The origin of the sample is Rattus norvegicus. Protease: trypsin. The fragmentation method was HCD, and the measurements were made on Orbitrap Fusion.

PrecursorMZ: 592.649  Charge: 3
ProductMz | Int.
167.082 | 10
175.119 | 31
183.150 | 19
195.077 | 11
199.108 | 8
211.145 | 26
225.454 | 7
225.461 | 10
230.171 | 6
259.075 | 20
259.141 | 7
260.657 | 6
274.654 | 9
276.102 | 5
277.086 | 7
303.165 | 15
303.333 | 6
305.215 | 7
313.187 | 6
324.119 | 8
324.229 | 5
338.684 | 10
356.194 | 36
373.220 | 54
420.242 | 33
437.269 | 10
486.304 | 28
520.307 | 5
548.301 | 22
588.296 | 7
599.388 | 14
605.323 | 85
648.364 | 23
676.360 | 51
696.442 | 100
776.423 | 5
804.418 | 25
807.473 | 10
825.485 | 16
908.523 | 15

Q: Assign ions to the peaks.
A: 175.119 -> y1 +R; 373.220 -> y3 +PT; 486.304 -> y4 +L; 599.388 -> y5 +L; 696.442 -> y6 +P; 825.485 -> y7 +E; 420.242 -> b1 +(tmtpro)-D; 548.301 -> b2 +Q; 605.323 -> b3 +G; 676.360 -> b4 +A; 804.418 -> b5 +Q; 259.141 -> y2-NH3; 356.194 -> y3-NH3; 807.473 -> y7-H2O; 908.523 -> y8-CH4SO; 588.296 -> b3-NH3; 520.307 -> a2; 648.364 -> a4; 776.423 -> a5; 183.150 -> internal PL-CO; 199.108 -> internal PT; 211.145 -> internal PL; 259.075 -> internal M(ox)E-H2O; 276.102 -> internal QM(ox); 277.086 -> internal M(ox)E; 324.229 -> internal PLL; 305.215 -> whole tag

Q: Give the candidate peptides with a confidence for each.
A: (tmtpro)-DQGAQM(ox)EPLLPTR 99%